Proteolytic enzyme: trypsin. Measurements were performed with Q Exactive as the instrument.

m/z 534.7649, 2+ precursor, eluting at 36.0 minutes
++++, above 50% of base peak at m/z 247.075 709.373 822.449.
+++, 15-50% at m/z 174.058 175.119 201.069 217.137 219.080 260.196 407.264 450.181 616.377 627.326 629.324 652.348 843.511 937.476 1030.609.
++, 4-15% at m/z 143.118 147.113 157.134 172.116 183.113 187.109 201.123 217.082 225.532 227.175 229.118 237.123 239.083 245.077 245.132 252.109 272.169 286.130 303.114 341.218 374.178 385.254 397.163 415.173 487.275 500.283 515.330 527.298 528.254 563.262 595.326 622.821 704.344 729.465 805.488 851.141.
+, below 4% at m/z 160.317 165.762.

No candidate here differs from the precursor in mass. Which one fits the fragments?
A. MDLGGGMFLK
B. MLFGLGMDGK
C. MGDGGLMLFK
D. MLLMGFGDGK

Candidate A. Match counts for b and y ions: 9 for A, 3 for B, 3 for C and 3 for D.

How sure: secure
Interpreted peaks: 709.373 = y7, 247.075 = b2, 822.449 = y8, 937.476 = y9, 219.080 = a2, 652.348 = y6, 407.264 = y3, 260.196 = y2, 201.123 = internal DL-CO, 229.118 = internal DL, 147.113 = y1, 595.326 = y5, 303.114 = internal GGGM